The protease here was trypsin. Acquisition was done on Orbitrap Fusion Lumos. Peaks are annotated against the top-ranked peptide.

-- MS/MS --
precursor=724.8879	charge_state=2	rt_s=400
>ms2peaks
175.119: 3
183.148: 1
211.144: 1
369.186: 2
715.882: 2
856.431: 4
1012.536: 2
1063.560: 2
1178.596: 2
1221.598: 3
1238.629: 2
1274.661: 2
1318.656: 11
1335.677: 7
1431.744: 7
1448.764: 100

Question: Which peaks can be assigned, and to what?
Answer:
175.119 y(1)
856.431 y(7)
1012.536 y(8)
1238.629 y(10)
1335.677 y(11)
211.144 b(2)
1063.560 b(9)
1274.661 b(11)
369.186 y(3)-NH3
1221.598 y(10)-NH3
1318.656 y(11)-NH3
183.148 a(2)
715.882 prec-H2O++
1448.764 prec

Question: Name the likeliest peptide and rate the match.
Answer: IPPERPEMLPNR
P(correct): 99%
Lower-ranked matches: -

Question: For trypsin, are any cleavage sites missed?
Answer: No.

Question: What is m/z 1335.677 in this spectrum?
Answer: m/z 1335.677 is y(11): the last 11 residues (PPERPEMLPNR), charge 1+.

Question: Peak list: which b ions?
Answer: b2, b9 and b11.

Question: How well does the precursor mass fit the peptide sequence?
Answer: The calculated m/z is 724.8876, so the error is +0.5 ppm.